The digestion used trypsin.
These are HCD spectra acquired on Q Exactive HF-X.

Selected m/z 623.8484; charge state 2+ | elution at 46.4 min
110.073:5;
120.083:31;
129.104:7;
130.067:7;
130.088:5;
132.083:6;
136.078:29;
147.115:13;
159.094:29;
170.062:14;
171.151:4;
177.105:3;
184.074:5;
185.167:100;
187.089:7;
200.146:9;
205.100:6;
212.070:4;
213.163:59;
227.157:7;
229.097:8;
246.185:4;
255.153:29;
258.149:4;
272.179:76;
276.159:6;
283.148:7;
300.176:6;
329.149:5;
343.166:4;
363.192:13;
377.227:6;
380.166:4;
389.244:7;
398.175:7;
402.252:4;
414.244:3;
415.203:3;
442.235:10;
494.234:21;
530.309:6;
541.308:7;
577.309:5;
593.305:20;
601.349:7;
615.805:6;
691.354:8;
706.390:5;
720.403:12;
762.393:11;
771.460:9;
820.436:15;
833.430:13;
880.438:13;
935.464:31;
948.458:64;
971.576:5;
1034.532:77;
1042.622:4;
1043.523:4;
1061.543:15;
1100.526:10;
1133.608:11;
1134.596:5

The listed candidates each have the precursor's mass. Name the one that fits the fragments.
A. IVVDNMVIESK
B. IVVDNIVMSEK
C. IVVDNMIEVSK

Answer: B
Ion matches (b and y): 9 for A, 12 for B and 8 for C.

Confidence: 99%
Peaks accounted for: y1-H2O at 129.104, y1-NH3 at 130.088, y1 at 147.115, a2 at 185.167, b2 at 213.163, y2-H2O at 258.149, y2 at 276.159, internal-VDN at 329.149, internal-DNI at 343.166, y3 at 363.192, internal-VDNI at 442.235, y4 at 494.234, b5 at 541.308, y5 at 593.305, y6 at 706.390, y7 at 820.436, y8 at 935.464, y9 at 1034.532, y10 at 1133.608
Further peaks fit a co-eluting peptide: NNMTDIHASIGLAQINR/3 at m/z 623.33, with b2 at 229.097, y3 at 402.252, y4 at 530.309, y5 at 601.349, y7 at 771.460, y9 at 971.576, y10 at 1042.622